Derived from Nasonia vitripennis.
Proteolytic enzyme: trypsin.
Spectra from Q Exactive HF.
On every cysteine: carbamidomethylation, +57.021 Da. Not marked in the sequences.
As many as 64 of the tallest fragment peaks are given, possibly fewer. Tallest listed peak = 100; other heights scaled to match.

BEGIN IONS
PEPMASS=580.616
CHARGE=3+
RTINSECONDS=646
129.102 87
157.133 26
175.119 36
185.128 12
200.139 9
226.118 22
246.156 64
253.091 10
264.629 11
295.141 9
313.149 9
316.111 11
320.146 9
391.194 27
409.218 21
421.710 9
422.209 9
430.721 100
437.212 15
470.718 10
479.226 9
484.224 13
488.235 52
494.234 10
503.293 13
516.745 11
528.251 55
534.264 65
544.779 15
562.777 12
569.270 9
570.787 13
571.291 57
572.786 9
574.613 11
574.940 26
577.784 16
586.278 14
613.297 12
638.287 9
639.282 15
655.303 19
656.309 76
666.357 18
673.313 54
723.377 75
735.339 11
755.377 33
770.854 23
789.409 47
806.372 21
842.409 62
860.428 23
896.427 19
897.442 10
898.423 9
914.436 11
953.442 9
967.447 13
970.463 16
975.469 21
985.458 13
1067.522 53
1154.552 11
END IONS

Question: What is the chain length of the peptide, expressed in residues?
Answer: The peptide is 16 residues long.

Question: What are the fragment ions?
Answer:
175.119	y1 +R
391.194	y3 +SE
528.251	y4 +H
264.629	y4^2
656.309	y5 +Q
755.377	y6 +V
842.409	y7 +S
421.710	y7^2
970.463	y8 +Q
1067.522	y9 +P
534.264	y9^2
1154.552	y10 +S
577.784	y10^2
613.297	y11^2 +A
735.339	y13^2 +ED
770.854	y14^2 +A
806.372	y15^2 +A
200.139	b2 +KA
586.278	b6
673.313	b7 +S
898.423	b9 +PQ
985.458	b10 +S
639.282	y5-17
320.146	y5-17^2
953.442	y8-17
569.270	y10-17^2
655.303	b7-18
967.447	b10-18
484.224	b10-18^2
574.613	prec-18^3
574.940	prec-17^3
226.118	int(PQ)
295.141	int(SPQ-18)
313.149	int(SPQ)
316.111	int(AED)
422.209	y7^2 isotope

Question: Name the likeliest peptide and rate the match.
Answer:
1) KAAEDASPQSVQHSER [0.99]

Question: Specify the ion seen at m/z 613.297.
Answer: The peak at m/z 613.297 is assigned to y11^2, which represents the last 11 residues (ASPQSVQHSER), charge 2+.

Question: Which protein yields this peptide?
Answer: Uncharacterized protein (A0A7M7H8L2), residues 246 to 261; number of other genes with the same peptide: 9.

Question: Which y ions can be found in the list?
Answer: y1, y3, y4, y5, y6, y7, y8, y9, y10, y11, y13, y14 and y15.